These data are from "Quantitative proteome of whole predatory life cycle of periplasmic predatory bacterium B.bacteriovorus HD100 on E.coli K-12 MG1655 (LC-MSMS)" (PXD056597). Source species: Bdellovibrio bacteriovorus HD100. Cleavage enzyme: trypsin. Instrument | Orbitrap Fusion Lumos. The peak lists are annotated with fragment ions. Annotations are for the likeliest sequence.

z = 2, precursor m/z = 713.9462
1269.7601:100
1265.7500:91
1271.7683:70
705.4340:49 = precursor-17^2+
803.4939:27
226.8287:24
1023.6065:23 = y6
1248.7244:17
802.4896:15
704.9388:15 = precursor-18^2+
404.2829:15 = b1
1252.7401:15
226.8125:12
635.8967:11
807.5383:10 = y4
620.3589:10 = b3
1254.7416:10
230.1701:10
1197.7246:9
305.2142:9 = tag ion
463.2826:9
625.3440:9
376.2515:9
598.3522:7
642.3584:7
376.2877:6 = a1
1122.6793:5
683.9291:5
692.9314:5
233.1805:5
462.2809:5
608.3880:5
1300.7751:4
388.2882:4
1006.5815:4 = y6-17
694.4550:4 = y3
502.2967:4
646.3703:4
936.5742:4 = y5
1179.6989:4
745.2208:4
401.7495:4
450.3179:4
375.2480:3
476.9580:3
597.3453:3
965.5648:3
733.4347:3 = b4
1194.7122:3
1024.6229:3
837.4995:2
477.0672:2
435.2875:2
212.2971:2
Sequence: [+304.2071]-VSEISK[+304.2071]R (95%)
Modified residues: a TMTpro tag on the N-terminus and a TMTpro tag on K6 | Formula: C50[13C]14H113N13[15N]4O18 | Bonds covered: 4 of 6 | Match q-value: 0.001 | Protein match: ATP synthase subunit delta (atpH, Q6MGM4) | Location: 3-9 | Protein's organism: Bdellovibrio bacteriovorus | Residues whose order the peaks leave open: S5-R7